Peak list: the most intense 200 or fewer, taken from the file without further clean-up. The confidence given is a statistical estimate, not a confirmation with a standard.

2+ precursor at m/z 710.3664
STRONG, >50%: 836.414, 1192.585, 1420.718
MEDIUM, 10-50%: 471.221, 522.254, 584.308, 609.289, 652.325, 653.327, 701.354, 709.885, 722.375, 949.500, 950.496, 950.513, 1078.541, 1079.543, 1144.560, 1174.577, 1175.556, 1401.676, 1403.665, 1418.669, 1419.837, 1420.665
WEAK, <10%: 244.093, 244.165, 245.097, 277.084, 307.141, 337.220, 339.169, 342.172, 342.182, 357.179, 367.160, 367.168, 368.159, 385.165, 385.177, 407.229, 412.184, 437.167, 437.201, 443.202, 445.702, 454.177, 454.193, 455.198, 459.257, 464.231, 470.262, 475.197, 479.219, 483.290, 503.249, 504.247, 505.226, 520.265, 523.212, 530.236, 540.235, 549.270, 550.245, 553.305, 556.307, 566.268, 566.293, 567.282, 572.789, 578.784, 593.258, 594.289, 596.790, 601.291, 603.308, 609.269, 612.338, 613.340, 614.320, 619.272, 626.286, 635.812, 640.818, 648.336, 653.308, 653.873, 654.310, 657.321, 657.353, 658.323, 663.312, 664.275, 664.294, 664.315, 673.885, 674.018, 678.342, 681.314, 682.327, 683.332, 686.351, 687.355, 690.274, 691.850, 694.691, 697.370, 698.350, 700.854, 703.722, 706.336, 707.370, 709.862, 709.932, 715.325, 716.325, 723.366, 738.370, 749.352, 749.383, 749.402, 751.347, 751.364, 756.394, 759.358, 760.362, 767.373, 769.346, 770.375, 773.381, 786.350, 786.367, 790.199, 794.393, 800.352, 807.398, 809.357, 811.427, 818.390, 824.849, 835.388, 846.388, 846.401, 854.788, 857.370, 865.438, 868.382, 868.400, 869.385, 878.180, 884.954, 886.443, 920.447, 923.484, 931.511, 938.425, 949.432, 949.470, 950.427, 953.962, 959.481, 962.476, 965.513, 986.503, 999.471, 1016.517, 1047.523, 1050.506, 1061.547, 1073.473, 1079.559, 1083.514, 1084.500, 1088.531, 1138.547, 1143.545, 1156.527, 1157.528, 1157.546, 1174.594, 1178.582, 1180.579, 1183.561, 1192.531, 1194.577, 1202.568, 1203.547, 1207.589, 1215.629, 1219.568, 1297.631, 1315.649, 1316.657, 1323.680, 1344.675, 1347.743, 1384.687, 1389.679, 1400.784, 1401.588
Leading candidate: NINEINISDYPK (prob. 99%)
Modified residues: none; Chemical formula: C62H98N16O22; Matched intensity: 39%; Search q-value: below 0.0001; Source protein: T9SS C-terminal target domain-containing protein (D1632_14900, A0A3M7L9F9); Taxon: Chryseobacterium nematophagum
Fragment matches:
| m/z | ion |
|---|---|
| 836.414 | y7 |
| 1192.585 | y10 |
| 949.500 | y8 |
| 609.289 | y5 |
| 471.221 | b4 |
| 722.375 | y6 |
| 1175.556 | y10-NH3 |
| 1174.577 | y10-H2O |
| 1078.541 | y9 |
| 950.496 | y8 13C |
| 522.254 | y4 |
| 584.308 | b5 |
| 701.354 | parent-H2O++ |
| 1079.543 | y9 13C |
| 407.229 | y3 |
| 357.179 | int(INE) |
| 342.172 | b3 |
| 244.165 | y2 |
| 244.093 | int(NE) |
| 567.282 | b5-NH3 |
| 470.262 | int(INEI) |
| 556.307 | a5 |
| 566.293 | b5-H2O |
| 596.790 | y10++ |
| 505.226 | y4-NH3 |
| 454.193 | b4-NH3 |
| 504.247 | y4-H2O |
| 681.314 | b6-NH3 |
| 811.427 | b7 |
| 339.169 | int(INE-H2O) |
| 245.097 | int(NE) 13C |
| 698.350 | b6 |

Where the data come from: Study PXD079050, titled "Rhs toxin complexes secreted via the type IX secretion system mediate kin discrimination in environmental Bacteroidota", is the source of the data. The sample analysed here came from Chryseobacterium nematophagum. Experimental condition: material: culture supernatant (secreted proteins); time: overnight culture; extract: TCA precipitation. Peptides were generated by digestion with trypsin. Mass spectrometer used: timsTOF HT.